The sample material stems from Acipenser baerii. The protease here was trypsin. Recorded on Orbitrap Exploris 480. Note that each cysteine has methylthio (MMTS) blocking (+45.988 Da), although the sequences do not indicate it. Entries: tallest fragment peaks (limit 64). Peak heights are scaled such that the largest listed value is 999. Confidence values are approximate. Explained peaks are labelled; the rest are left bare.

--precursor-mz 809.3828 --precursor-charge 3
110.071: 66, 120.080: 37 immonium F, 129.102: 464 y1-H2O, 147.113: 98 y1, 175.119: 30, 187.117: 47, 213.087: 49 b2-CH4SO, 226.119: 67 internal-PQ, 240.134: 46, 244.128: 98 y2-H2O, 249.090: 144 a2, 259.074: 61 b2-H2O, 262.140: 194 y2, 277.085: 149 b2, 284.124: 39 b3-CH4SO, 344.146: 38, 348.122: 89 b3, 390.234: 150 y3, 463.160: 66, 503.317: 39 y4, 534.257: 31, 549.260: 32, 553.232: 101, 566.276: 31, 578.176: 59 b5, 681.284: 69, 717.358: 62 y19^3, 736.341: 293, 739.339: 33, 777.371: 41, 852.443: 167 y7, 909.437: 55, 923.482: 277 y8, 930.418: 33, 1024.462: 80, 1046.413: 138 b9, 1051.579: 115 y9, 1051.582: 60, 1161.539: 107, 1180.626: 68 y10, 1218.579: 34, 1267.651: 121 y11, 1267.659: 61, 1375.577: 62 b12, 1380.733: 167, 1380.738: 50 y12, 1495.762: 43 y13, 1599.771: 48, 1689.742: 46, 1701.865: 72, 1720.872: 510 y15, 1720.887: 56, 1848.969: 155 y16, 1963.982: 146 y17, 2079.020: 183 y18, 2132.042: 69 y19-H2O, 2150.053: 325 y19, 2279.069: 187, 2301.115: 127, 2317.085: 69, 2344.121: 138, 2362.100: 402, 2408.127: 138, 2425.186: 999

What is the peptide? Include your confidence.
M[+15.9949]EADDKPQDLSEKADSFIKDK
Match confidence: high, 99%